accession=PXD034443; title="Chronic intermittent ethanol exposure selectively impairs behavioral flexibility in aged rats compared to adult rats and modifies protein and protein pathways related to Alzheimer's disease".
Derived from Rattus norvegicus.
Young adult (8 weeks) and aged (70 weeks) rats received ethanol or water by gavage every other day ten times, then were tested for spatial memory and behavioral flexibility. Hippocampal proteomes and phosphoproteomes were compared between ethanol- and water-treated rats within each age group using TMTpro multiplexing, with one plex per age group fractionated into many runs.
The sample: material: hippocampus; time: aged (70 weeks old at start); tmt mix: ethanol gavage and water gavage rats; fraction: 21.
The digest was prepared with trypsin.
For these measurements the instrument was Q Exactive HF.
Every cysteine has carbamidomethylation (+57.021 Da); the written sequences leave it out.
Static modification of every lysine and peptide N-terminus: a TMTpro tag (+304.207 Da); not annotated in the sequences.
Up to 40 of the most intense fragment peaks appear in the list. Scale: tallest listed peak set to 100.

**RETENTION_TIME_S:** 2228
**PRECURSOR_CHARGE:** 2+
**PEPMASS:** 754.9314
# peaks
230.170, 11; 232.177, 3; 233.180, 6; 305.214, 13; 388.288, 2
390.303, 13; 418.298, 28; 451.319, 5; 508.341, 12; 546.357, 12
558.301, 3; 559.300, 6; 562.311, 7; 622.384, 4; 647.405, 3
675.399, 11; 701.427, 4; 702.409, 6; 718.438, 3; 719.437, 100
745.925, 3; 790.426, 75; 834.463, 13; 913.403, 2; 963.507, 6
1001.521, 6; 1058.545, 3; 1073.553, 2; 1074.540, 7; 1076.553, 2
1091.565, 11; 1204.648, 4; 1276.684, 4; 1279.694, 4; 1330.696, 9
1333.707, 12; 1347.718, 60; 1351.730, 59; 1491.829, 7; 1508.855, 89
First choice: IQEDPNGK (prob. 99%)
Modified residues: only the fixed ones | Molecular formula: C53[13C]14H111N13[15N]4O21 | Mass error: -0.6 ppm | Share of listed intensity explained: 68% | Measured neutral mass: 1507.848 Da
Interpreted peaks: {"305.214": "cleaved tag", "390.303": "a1", "418.298": "b1", "451.319": "y1", "508.341": "y2", "546.357": "b2", "622.384": "y3", "647.405": "a3", "675.399": "b3", "701.427": "y4-18", "702.409": "y4-17", "719.437": "y4", "745.925": "precursor-18^2", "790.426": "b4", "834.463": "y5", "963.507": "y6", "1001.521": "b6", "1058.545": "b7", "1073.553": "y7-18", "1074.540": "y7-17", "1091.565": "y7", "1508.855": "precursor"}